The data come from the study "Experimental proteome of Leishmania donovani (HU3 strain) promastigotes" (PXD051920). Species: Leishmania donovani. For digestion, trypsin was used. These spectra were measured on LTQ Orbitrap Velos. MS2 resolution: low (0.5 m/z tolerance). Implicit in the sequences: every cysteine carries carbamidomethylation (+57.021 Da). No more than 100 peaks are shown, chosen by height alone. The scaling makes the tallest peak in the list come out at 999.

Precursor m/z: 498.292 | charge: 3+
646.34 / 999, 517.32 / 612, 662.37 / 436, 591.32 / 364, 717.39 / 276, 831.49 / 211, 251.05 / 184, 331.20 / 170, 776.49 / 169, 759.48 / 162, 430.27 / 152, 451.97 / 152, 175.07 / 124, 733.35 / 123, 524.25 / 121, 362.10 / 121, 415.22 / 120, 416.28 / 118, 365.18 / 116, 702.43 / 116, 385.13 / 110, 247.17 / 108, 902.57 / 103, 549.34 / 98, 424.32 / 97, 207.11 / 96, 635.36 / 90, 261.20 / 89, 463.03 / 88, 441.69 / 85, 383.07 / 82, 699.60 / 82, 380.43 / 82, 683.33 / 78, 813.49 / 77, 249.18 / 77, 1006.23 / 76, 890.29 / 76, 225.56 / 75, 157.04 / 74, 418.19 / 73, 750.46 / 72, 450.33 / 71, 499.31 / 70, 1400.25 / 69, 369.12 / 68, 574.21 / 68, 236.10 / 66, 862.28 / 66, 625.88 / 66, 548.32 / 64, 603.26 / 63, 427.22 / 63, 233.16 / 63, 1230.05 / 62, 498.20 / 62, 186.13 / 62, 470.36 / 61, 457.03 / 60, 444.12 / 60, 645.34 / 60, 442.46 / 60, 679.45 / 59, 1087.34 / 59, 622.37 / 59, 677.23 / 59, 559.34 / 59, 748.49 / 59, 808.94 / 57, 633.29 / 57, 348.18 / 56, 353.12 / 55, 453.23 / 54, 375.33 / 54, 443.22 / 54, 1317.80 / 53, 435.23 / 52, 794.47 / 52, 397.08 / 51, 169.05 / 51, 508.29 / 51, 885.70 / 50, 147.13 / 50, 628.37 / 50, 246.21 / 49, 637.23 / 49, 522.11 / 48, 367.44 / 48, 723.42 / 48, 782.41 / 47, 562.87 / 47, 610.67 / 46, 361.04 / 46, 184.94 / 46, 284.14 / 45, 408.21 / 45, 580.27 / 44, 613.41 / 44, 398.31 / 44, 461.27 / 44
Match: LHNIIANAESVALK [0.99]
PTMs: none
Monoisotopic mass: 1491.8409 Da
Share of listed intensity explained: 46%
Neutral mass: 1491.854 Da
Stretches of unproven order: L1-H2, A12-L13
What each peak is: 147.13 y1+ | 233.16 b2-H2O+ | 251.05 b2+ | 331.20 y3+ | 348.18 b3-NH3+ | 365.18 b3+ | 415.22 b8-H2O++ | 424.32 b8++ | 430.27 y4+ | 451.97 y9++ | 461.27 b4-NH3+ | 508.29 y10++ | 517.32 y5+ | 591.32 b5+ | 628.37 y6-H2O+ | 645.34 b6-NH3+ | 646.34 y6+ | 662.37 b6+ | 717.39 y7+ | 776.49 b7+ | 831.49 y8+ | 902.57 y9+